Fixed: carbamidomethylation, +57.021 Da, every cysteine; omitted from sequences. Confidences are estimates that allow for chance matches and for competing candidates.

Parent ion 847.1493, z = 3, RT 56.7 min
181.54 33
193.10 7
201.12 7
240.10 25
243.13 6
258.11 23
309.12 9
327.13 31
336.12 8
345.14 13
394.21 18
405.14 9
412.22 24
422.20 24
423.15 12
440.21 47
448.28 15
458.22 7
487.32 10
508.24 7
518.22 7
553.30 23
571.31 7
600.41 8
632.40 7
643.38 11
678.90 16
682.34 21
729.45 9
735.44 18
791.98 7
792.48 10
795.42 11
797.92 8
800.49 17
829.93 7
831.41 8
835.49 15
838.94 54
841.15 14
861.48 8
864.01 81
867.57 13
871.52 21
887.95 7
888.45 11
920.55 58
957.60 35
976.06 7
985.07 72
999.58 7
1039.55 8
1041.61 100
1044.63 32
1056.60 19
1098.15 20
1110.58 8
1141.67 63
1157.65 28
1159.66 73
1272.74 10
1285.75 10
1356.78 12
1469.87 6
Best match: EQSILELGSLLAKTGQAAELGGLLK (confidence 99%)
Calculated mass: 2538.4269 Da
Bonds covered: 19 of 24
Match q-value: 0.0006
Taxon: Homo sapiens
Order taken from the database: E1-Q2, G21-K25
Peaks accounted for:
y5 487.32
y6 600.41
y7 729.45
y8 800.49
y9 871.52
y10 999.58
y11 1056.60
y12 1157.65
y13 1285.75
y13(2+) 643.38
y14 1356.78
y14(2+) 678.90
y15 1469.87
y15(2+) 735.44
y16(2+) 791.98
y17(2+) 835.49
y18(2+) 864.01
y19(2+) 920.55
y20(2+) 985.07
y21(2+) 1041.61
y22(2+) 1098.15
y23(2+) 1141.67
b2 258.11
b3 345.14
b4 458.22
b5 571.31
y20-H2O(2+) 976.06
b2-H2O 240.10
b3-H2O 327.13
b4-H2O 440.21
b5-H2O 553.30
b6-H2O 682.34
b7-H2O 795.42
b17-H2O(2+) 861.48
parent-H2O(3+) 841.15
int(SI) 201.12
int(LE) 243.13
y16(2+) 13C 792.48

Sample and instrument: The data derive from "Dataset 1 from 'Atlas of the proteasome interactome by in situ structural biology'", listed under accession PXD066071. Material from Homo sapiens was analysed. Sample conditions: treatment: in situ SDA crosslinking with UV; fraction: SEC fraction 5. Digestion enzyme: trypsin. The measurements were made on Orbitrap Eclipse.